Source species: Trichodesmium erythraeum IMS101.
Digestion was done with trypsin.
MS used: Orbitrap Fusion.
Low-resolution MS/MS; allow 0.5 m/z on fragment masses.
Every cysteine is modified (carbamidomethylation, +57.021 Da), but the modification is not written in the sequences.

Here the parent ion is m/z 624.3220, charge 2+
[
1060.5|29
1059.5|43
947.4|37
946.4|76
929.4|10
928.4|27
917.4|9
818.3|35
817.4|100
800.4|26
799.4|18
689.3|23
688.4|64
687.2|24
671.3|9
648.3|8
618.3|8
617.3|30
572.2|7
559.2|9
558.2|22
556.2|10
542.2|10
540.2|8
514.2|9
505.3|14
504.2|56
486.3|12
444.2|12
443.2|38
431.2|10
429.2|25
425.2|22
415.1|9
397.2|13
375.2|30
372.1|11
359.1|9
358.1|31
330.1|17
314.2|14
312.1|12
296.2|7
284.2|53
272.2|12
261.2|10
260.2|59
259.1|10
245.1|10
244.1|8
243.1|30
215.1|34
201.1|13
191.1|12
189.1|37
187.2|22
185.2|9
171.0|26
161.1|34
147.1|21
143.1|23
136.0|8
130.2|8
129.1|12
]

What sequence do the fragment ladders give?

The precursor ion (m/z 624.3220, charge 2+) has a neutral mass of 1246.629 Da.

For the y series, read from the C-terminus and start from water plus a proton (19.018):
y1 147.1: +128.1 = K/Q
y2 260.2: +113.1 = L/I
y3 375.2: +115.0 = D
y4 504.2: +129.0 = E
y5 617.3: +113.1 = L/I
y6 688.4: +71.1 = A
y7 817.4: +129.0 = E
y8 946.4: +129.0 = E
y9 1059.5: +113.1 = L/I
What remains between the final y ion and the whole peptide (MH+)? 188.1 = a mass that would fit G + M, or S + T

Starting from a proton (1.007), the b series reads from the N-terminus:
b2 189.1: +188.1 = a mass that would fit G + M, or S + T
b4 431.2: +242.1 = a mass that would fit E + L/I, or K/Q + N

These steps get as far as (188.1 Da)LEEALEDL(K/Q), leaving the gaps open. Any L could be I.

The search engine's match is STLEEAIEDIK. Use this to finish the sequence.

The gap of 188.1 is ST, calculated 188.080.
Peptide mass: 1246.629 Da (calculated).

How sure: confident, 99%
Fragment assignments: {"817.4": "y7+", "946.4": "y8+", "688.4": "y6+", "260.2": "y2+", "504.2": "y4+", "284.2": "b3-H2O+", "1059.5": "y9+", "947.4": "y8+ iso1", "189.1": "b2+", "818.3": "y7+ iso1", "161.1": "a2+", "358.1": "y3-NH3+", "243.1": "y2-NH3+", "617.3": "y5+", "375.2": "y3+", "1060.5": "y9+ iso1", "928.4": "y8-H2O+", "800.4": "y7-NH3+", "171.0": "b2-H2O+", "689.3": "y6+ iso1", "147.1": "y1+", "799.4": "y7-H2O+", "505.3": "y4+ iso1", "129.1": "y1-H2O+", "486.3": "y4-H2O+", "542.2": "b5-H2O+", "431.2": "b4+", "359.1": "y3-NH3+ iso1", "618.3": "y5+ iso1"}